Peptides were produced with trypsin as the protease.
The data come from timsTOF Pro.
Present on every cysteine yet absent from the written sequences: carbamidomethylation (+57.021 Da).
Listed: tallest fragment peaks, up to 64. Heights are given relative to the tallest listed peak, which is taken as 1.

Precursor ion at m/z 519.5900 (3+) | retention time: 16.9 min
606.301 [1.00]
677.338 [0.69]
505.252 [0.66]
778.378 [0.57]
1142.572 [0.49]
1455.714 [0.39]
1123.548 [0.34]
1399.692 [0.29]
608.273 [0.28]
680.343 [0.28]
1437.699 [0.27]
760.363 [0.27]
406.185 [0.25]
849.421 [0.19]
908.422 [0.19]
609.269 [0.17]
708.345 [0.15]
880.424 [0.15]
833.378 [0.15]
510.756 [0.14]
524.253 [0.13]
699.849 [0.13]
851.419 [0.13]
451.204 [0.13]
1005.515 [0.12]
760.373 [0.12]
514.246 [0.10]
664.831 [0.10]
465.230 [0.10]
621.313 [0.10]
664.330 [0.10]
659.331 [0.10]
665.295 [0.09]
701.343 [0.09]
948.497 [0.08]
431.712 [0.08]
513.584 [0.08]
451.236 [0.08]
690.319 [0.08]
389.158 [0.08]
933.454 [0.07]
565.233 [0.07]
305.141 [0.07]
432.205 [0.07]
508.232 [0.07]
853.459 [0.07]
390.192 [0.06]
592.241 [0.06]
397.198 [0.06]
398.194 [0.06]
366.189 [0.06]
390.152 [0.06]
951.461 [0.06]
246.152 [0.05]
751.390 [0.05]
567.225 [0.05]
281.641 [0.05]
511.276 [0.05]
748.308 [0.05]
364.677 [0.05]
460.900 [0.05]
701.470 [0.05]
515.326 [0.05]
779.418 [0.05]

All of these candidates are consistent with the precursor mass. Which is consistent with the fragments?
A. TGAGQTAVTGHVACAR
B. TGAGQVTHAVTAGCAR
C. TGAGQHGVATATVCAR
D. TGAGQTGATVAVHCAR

(C)
Matched b and y ions: 6 for A, 6 for B, 19 for C and 6 for D.

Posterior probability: 0.99
Annotated peaks:
ion	m/z
y2+	246.152
y3+	406.185
y4+	505.252
y5+	606.301
y6+	677.338
y7+	778.378
y8+	849.421
y9+	948.497
y10+	1005.515
y11+	1142.572
y13++	664.330
y14++	699.849
y15+	1455.714
b7+	609.269
b7++	305.141
b8+	708.345
b9++	390.192
b10+	880.424
b11+	951.461
y3-NH3+	389.158
y6-H2O+	659.331
y7-H2O+	760.373
y15-H2O+	1437.699
b7-NH3+	592.241
b8-H2O+	690.319
b10-H2O++	431.712
b10-NH3++	432.205
b11-H2O+	933.454
a8+	680.343
prec-H2O+++	513.584
y13++ isotope	664.831